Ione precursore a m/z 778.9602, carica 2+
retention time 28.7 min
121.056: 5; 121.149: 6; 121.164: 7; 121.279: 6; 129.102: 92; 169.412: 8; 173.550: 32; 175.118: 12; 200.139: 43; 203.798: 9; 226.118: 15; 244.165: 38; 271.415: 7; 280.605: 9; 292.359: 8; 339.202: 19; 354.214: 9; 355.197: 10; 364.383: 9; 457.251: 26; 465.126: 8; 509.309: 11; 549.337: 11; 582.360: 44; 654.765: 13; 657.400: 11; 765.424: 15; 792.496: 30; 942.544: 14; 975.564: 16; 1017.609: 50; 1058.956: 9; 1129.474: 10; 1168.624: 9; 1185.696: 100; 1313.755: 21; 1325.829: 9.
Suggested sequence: ATAKPAPQPLPLQPK (90%)
Calculated monoisotopic mass: 1555.9086 Da
Mass error: -1.8 ppm
Intensity explained: 71%
Bonds covered: 6 of 14
Stretches of unproven order: A1-A3, K4-A6, P7-Q8, P9-L10, P11-L12, P14-K15
Peak assignments:
129.102 y1-18
200.139 int. AK
226.118 b3-18
244.165 y2
339.202 int. QPL
354.214 b4-18
355.197 b4-17
509.309 y9^2
549.337 int. PLPLQ
582.360 y5
657.400 y12^2
765.424 b8
792.496 y7
975.564 b10
1017.609 y9
1185.696 b12
1313.755 b13

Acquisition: The protease used was trypsin. Analysis was carried out on Orbitrap Fusion.